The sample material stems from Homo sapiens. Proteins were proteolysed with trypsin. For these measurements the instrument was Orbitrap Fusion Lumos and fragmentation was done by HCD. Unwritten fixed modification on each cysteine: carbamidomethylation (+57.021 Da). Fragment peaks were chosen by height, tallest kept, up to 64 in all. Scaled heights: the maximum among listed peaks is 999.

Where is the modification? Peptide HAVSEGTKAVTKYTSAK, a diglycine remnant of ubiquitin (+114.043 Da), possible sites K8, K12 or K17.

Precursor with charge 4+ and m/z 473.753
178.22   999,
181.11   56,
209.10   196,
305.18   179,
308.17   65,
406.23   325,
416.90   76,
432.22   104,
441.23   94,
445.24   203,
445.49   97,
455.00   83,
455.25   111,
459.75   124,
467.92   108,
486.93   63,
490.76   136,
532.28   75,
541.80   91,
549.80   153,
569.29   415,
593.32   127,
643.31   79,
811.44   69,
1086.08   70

Take b9++ at 441.23, b10++ at 490.76 and y9++ at 541.80: this evidence fits K12 and not K8. Evidence: y3 at 305.18, y4 at 406.23 and y5 at 569.29. Fits K12. Does not fit K17. The site turns out to be K12: HAVSEGTKAVTK(+114.04)YTSAK.

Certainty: 99%
Peak annotations: 569.29 y5, 406.23 y4, 209.10 b2, 305.18 y3, 490.76 b10++, 432.22 b9-H2O++, 441.23 b9++, 541.80 y9++, 532.28 b11-H2O++, 811.44 y6, 308.17 b3, 181.11 a2